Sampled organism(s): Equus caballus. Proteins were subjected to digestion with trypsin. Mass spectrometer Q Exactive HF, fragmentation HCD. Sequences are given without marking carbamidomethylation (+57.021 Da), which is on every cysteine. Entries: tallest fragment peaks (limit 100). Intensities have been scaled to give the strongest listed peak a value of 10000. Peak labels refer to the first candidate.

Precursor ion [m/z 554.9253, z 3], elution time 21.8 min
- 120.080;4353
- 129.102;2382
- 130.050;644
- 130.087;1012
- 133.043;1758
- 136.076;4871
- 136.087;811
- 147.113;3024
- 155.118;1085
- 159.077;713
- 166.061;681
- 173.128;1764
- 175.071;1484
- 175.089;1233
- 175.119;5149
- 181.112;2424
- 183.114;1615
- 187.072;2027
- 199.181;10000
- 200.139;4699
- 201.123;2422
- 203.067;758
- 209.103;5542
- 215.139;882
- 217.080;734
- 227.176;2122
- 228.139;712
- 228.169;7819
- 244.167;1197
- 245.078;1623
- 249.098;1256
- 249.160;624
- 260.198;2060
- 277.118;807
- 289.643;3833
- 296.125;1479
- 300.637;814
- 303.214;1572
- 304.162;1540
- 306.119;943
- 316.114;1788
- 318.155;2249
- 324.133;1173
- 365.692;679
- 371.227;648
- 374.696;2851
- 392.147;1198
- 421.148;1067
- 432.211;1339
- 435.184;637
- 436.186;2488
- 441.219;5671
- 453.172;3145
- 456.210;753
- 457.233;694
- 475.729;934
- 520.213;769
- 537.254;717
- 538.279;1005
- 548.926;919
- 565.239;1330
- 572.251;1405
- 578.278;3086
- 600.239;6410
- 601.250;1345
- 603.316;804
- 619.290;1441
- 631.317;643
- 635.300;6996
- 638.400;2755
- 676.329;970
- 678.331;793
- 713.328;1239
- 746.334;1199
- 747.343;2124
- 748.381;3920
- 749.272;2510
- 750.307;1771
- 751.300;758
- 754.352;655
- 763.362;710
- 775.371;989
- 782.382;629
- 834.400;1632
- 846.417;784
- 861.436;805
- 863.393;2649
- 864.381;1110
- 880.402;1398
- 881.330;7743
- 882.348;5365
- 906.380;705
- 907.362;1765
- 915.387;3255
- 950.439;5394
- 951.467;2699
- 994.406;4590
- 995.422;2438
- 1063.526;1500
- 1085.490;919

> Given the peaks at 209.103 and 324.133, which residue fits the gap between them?
The distance between the peaks is 115.030, which fits the residue mass of aspartate (D), 115.027.

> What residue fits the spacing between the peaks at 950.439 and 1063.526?
The two peaks differ by 113.087; this matches leucine or isoleucine (L/I), residue mass 113.084.

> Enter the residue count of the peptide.
Length: 14 residues.

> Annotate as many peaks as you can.
y1 +R 175.119 | y2 +E 304.162 | y3 +H 441.219 | y4 +H 578.278 | y4^2 289.643 | y5 +G 635.300 | y5^2 318.155 | y6 +L 748.381 | y6^2 374.696 | y7^2 +D 432.211 | y8 +S 950.439 | y8^2 475.729 | y9 +L 1063.526 | y13^2 763.362 | b2 +HA 209.103 | b3 +D 324.133 | b4 +E 453.172 | b5 +F 600.239 | b6 +L 713.328 | b8 +SD 915.387 | b10 +LG 1085.490 | y6-H2O^2 365.692 | y13-H2O^2 754.352 | b3-H2O 306.119 | a5 572.251 | p-H2O^3 548.926 | internal ADE 316.114 | internal DEF 392.147 | F immonium 120.080

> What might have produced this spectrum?
HADEFLSDLGHHER
Match confidence: 0.99

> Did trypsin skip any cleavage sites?
It has none.

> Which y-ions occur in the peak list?
y1, y2, y3, y4, y5, y6, y7, y8, y9 and y13.